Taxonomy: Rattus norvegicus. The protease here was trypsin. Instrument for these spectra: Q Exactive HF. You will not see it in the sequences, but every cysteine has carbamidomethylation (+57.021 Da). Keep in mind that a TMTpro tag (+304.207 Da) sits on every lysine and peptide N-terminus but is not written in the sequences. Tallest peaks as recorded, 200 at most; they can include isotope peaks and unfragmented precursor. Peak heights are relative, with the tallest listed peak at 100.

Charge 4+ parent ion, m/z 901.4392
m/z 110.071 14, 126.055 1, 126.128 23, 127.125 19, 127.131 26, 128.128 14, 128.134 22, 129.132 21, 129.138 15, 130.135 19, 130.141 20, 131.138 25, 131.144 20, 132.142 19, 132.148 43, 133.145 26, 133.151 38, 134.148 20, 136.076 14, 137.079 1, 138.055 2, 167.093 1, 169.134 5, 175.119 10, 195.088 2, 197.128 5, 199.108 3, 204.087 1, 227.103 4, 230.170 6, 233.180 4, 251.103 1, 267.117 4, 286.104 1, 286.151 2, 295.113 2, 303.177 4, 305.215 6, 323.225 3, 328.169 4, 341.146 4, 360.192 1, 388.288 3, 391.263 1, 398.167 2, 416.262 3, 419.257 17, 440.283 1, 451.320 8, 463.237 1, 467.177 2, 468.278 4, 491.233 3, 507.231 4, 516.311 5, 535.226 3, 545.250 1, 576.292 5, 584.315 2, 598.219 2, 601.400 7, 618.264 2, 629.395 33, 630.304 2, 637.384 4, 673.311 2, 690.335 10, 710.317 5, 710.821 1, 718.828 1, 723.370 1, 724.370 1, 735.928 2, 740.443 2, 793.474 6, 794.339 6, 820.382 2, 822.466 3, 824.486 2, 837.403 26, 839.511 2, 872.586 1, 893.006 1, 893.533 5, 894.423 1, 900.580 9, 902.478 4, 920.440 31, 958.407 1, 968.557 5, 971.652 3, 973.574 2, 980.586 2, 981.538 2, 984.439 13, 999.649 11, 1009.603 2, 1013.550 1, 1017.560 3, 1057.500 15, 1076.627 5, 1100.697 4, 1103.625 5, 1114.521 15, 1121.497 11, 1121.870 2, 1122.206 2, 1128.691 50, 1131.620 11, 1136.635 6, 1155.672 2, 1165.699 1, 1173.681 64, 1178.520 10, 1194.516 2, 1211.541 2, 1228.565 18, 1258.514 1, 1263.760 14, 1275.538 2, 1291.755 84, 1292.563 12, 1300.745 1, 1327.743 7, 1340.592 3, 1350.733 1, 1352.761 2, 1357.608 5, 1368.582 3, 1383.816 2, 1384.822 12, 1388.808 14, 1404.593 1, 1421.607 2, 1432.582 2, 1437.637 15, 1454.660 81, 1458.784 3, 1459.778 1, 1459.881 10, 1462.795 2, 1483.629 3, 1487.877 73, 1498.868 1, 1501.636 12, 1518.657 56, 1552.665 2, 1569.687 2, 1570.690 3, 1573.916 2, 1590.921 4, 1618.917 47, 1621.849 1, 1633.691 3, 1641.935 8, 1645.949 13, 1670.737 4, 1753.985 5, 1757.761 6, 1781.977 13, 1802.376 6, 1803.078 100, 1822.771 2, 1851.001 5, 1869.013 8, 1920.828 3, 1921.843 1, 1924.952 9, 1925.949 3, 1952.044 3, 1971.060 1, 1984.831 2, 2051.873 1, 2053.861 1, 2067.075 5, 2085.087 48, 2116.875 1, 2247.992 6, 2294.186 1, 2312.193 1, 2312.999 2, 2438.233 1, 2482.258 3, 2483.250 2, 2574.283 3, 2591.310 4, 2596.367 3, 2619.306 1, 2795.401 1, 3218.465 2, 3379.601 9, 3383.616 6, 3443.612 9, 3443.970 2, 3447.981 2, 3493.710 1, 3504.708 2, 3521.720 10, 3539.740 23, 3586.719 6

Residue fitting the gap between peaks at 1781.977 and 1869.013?
A difference of 87.036 is observed; it matches serine (S), residue mass 87.032.

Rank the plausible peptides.
YKVEYPVMYSTDPENGHM(+15.99)FNCIQR
Reliability: 0.99
Other candidates: -

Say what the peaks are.
imm. H at 110.071, reporter at 126.128, reporter at 127.125, reporter at 127.131, reporter at 128.128, reporter at 128.134, reporter at 129.132, reporter at 129.138, reporter at 130.135, reporter at 130.141, reporter at 131.138, reporter at 131.144, reporter at 132.142, reporter at 132.148, reporter at 133.145, reporter at 133.151, reporter at 134.148, imm. Y at 136.076, imm. Y isotope at 137.079, internal GH-CO at 167.093, internal PV-CO at 169.134, y1 at 175.119, internal GH at 195.088, internal PV at 197.128, internal PE-CO at 199.108, internal PE at 227.103, internal YS at 251.103, internal MY-CO at 267.117, y2-NH3 at 286.151, internal MY at 295.113, y2 at 303.177, intact tag at 305.215, internal PVM at 328.169, internal PEN at 341.146, internal YPV at 360.192, internal PENG at 398.167, y3 at 416.262, a1 at 440.283, internal YSTD at 467.177, b1 at 468.278, internal YPVM at 491.233, internal PENGH at 535.226, y4 at 576.292, y5-NH3 at 673.311, y5 at 690.335, b7-NH3²⁺ at 735.928, y6-NH3 at 820.382, internal KVEY at 824.486, y6 at 837.403, a2 at 872.586, y7-CH4SO at 920.440, a3 at 971.652, y7 at 984.439, b3 at 999.649, y8-CH4SO at 1057.500, a4 at 1100.697, y9-CH4SO at 1114.521, y8 at 1121.497, b4 at 1128.691, y9 at 1178.520, y10-CH4SO at 1228.565, a5 at 1263.760, y10-NH3 at 1275.538, b5 at 1291.755, y10 at 1292.563, y11-CH4SO at 1357.608, b6 at 1388.808, y11 at 1421.607, y12-CH4SO at 1454.660, a7 at 1459.881, b7 at 1487.877, y12-NH3 at 1501.636, y12 at 1518.657, y13-CH4SO at 1569.687, y13-CH4SO isotope at 1570.690, a8 at 1590.921, b8 at 1618.917, y13 at 1633.691, y14-CH4SO at 1670.737, a9 at 1753.985, y15-CH4SO at 1757.761, b9 at 1781.977, b10-H2O at 1851.001, b10 at 1869.013, y16-CH4SO at 1920.828, y16-CH4SO isotope at 1921.843, b11-H2O at 1952.044, y16 at 1984.831, y17-CH4SO at 2051.873, b12-H2O at 2067.075, b12 at 2085.087, y19-CH4SO at 2247.992, b16 at 2482.258, b16 isotope at 2483.250, a17 at 2591.310, b17 at 2619.306

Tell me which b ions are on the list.
b1, b3, b4, b5, b6, b7, b8, b9, b10, b12, b16 and b17.

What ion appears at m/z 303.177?
Peak at m/z 303.177, assigned y2: the last 2 residues (QR), charge 1+.

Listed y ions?
y1, y2, y3, y4, y5, y6, y7, y8, y9, y10, y11, y12, y13 and y16.

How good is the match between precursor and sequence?
Calculated m/z 901.4395 implies an error of -0.3 ppm.